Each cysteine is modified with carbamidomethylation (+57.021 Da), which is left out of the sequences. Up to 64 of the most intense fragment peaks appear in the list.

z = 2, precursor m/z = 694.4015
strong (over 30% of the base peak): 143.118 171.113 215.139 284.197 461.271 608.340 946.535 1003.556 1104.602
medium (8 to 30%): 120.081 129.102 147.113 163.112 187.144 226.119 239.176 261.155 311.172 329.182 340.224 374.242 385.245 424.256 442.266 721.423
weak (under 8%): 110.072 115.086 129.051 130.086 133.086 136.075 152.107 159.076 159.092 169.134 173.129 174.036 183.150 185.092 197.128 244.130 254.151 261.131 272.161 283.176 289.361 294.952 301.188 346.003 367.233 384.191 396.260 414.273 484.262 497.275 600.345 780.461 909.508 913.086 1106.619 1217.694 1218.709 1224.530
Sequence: GILTGPQLFSLNK (0.99)
Modifications: none
Molecular formula: C64H106N16O18
Error: +1.0 ppm
Explained intensity: 80%
Source protein: Epidermal growth factor receptor kinase substrate 8-like protein 2 (EPS8L2, Q9H6S3)
Matched peaks: 1003.556 y9, 946.535 y8, 1104.602 y10, 461.271 y4, 143.118 a2, 284.197 b3, 171.113 b2, 608.340 y5, 215.139 internal LT, 385.245 b4, 261.155 y2, 721.423 y6, 129.102 y1-H2O, 187.144 internal LT-CO, 424.256 b5-H2O, 147.113 y1, 226.119 internal PQ, 120.081 imm(F), 442.266 b5, 374.242 y3, 130.086 y1-NH3, 254.151 internal LTG-H2O, 414.273 a5, 244.130 y2-NH3, 1217.694 y11, 600.345 y11-H2O^2, 272.161 internal LTG, 780.461 b8, 367.233 b4-H2O, 197.128 internal LT-H2O, 159.076 internal TG

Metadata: The material is from Homo sapiens. Fragment ions were generated by HCD.